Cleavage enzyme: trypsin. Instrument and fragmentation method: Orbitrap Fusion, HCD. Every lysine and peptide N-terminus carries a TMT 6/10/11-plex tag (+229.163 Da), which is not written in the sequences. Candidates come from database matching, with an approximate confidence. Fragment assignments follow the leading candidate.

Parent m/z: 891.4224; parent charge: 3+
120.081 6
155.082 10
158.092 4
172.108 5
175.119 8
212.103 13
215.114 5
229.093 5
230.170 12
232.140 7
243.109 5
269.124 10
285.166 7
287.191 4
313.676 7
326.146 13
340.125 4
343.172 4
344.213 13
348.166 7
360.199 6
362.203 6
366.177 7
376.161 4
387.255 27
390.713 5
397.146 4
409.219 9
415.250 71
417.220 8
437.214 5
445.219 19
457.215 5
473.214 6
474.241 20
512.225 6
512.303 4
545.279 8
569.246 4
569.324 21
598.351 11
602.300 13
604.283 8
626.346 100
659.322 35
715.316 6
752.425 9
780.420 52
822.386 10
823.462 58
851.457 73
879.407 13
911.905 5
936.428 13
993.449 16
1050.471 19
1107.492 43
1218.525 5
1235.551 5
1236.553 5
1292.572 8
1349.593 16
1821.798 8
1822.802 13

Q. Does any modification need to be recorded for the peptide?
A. No modifications to list.

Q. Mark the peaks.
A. 120.081 is immonium F; 155.082 is PG internal; 158.092 is y1-NH3; 175.119 is y1; 212.103 is PGG internal; 215.114 is y2-NH3; 229.093 is GGGG internal; 230.170 is tag ion; 232.140 is y2; 243.109 is GGQ internal; 269.124 is GGPG internal; 285.166 is y3-H2O; 287.191 is b1; 326.146 is PGGGG internal; 343.172 is y4-NH3; 344.213 is b2; 360.199 is y4; 366.177 is PGGPG internal; 387.255 is a3; 415.250 is b3; 417.220 is y5; 437.214 is PGGPGA internal; 457.215 is y6-NH3; 473.214 is PGGGGF internal; 474.241 is y6; 512.303 is b4; 545.279 is y7; 569.324 is b5; 598.351 is a6; 602.300 is y8; 626.346 is b6; 659.322 is y9; 752.425 is a8; 780.420 is b8; 822.386 is y10; 823.462 is a9; 851.457 is b9; 879.407 is y11; 936.428 is y12; 993.449 is y13; 1050.471 is y14; 1107.492 is y15; 1218.525 is y16-NH3; 1235.551 is y16; 1236.553 is y16 M+1; 1292.572 is y17; 1349.593 is y18; 1821.798 is y24; 1822.802 is y24 M+1

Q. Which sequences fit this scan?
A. GGAPGGPGAPGGGGFGGQGGGGGYGGAGGGAGR
Confidence in the match: 0.99

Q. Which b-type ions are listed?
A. b1, b2, b3, b4, b5, b6, b8 and b9.